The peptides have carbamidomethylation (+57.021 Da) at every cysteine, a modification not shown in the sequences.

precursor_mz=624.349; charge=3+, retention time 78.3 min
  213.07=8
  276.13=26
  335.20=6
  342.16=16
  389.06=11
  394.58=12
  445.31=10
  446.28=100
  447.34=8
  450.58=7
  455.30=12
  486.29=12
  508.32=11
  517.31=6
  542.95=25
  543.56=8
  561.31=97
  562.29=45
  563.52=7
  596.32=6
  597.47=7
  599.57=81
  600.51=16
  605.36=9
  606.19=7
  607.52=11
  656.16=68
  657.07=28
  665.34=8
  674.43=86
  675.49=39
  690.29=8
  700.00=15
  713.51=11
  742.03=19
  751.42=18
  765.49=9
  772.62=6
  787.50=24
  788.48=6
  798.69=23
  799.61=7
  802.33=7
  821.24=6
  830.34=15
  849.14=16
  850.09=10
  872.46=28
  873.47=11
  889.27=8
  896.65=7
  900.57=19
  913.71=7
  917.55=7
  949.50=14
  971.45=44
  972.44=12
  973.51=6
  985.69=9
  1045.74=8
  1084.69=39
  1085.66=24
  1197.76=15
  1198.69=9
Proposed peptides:
1) LVEMGQDVVILLDGITR (prob. 99%)
Molecular formula: C82H143N21O26S
Intensity explained: 78%
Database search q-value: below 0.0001
From protein: Transcription termination factor Rho (rho, U1FFI1)
Observed mass: 1870.025 Da
Residues the ladder does not order: L1-V2, G5-Q6, D7-V8
Peaks accounted for: 446.28 (y4), 561.31 (y5), 674.43 (y6), 599.57 (b11++), 656.16 (b12++), 562.29 (y5 iso1), 971.45 (b9), 675.49 (y6 iso1), 1084.69 (b10), 872.46 (b8), 276.13 (y2), 542.95 (b10++), 787.50 (y7), 1085.66 (b10 iso1), 798.69 (b15++), 900.57 (y8), 742.03 (b14++), 342.16 (b3), 849.14 (b16++), 1197.76 (b11), 700.00 (y13++), 830.34 (y15++), 455.30 (b4-H2O), 486.29 (b9++), 972.44 (b9 iso1), 713.51 (b13++), 607.52 (y11++), 873.47 (b8 iso1), 445.31 (a4), 1198.69 (b11 iso1), 765.49 (y14++), 447.34 (y4 iso1), 213.07 (b2), 788.48 (y7 iso1)

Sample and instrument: The biological source of the sample is Cutibacterium granulosum DSM 20700. Proteins were proteolysed with trypsin. MS2 spectra: CID, acquired on Orbitrap Fusion Lumos. Expect fragment mass errors of up to 0.5 m/z.